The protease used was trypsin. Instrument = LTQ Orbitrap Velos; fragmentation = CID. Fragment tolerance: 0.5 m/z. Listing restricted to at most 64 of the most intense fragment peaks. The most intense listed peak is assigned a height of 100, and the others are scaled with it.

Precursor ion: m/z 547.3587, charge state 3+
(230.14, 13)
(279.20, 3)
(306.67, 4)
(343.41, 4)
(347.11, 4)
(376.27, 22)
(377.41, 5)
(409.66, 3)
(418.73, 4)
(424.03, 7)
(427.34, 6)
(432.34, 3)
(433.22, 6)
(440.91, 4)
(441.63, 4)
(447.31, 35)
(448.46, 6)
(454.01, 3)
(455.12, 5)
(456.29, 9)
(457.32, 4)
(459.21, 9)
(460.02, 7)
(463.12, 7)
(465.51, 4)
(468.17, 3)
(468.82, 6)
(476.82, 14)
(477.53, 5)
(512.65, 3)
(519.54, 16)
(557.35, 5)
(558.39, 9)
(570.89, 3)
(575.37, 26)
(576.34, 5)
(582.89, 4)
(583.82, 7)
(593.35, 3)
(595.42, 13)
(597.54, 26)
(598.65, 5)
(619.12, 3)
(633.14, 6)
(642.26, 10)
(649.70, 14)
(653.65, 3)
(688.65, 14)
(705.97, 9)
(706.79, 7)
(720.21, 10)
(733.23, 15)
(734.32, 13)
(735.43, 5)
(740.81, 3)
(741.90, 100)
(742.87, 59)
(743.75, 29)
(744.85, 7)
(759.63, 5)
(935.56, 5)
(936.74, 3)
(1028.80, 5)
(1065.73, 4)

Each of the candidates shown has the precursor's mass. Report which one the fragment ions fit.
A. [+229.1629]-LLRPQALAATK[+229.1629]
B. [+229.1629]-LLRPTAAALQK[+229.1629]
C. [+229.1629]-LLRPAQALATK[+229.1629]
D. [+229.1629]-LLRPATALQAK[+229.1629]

D, that is, [+229.1629]-LLRPATALQAK[+229.1629].

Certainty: 99%
Peaks accounted for:
y1	376.27
y2	447.31
y3	575.37
y4	688.65
y5	759.63
y10^2	649.70
b2	456.29
b7^2	476.82
b8	1065.73
b9^2	597.54
y3-18	557.35
y3-17	558.39
b3-17	595.42
b7-17	935.56
y1 iso1	377.41
y2 iso1	448.46
y3 iso1	576.34
b7-17 iso1	936.74